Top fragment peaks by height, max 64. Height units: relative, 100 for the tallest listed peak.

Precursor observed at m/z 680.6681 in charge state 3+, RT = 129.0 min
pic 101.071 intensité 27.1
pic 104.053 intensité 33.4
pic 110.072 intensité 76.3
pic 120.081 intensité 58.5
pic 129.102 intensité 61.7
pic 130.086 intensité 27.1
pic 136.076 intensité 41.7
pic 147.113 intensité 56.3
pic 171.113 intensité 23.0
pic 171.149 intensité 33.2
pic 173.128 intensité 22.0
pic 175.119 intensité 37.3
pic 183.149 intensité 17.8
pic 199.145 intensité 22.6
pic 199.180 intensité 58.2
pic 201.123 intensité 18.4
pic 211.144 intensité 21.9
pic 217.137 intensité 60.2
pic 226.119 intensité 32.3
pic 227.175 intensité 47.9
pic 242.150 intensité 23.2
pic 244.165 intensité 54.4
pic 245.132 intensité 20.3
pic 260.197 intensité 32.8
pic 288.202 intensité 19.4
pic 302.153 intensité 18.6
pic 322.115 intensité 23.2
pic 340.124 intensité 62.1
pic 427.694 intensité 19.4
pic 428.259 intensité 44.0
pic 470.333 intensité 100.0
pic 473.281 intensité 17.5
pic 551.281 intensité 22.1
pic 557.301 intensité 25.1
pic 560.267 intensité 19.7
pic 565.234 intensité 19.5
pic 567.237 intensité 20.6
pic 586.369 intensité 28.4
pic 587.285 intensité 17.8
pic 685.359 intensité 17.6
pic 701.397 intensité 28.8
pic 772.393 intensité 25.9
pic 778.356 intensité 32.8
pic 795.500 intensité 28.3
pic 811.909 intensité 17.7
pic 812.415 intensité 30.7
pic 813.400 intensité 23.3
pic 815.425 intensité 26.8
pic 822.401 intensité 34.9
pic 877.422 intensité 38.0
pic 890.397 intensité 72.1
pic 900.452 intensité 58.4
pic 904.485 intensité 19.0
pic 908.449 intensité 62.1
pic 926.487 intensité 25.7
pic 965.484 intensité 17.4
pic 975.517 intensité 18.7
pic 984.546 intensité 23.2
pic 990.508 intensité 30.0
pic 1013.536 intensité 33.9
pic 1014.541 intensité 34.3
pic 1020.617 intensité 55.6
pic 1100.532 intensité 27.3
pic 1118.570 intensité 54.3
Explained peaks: 147.113: y1 +K; 244.165: y2 +P; 811.909: y14(2+); 427.694: b7(2+); 129.102: y1-18; 130.086: y1-17; 890.397: b15-17(2+); 101.071: immonium Q; 104.053: immonium M; 110.072: immonium H; 812.415: y14(2+) iso1
Top candidate: C(+57.02)KEHDLAMINQLLDDPK
Certainty: probable, 90%
Modifications: carbamidomethylation on C1
Molecular formula: C86H142N24O29S2
Monoisotopic mass: 2038.9816 Da
Precursor error: +0.4 ppm
Explained intensity: 22%
Bonds covered: 4 of 16
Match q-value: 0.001
Neutral mass: 2038.982 Da
Order not shown by the fragments: C1-E3, H4-A7, M8-D15
Apparently also in the isolation window: VVIEDEQLVLGASQEPVGR (3+), giving 175.119: y1; 199.145: b2; 428.259: y4; 557.301: y5; 685.359: y6; 772.393: y7; 813.400: b7; 900.452: y9; 926.487: b8; 1013.536: y10

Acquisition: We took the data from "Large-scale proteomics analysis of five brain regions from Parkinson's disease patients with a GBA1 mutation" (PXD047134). Organism of origin: Homo sapiens. Tissue lysed in 5% SDS, S-Trap digestion with trypsin, nanoUPLC C18 (T3 HSS) 150 min gradient, Q Exactive HFX, data-dependent acquisition Top20. Sample details: material: brain tissue; clinical group: idiopathic Parkinson's disease. Protease: trypsin. Fragmented using HCD.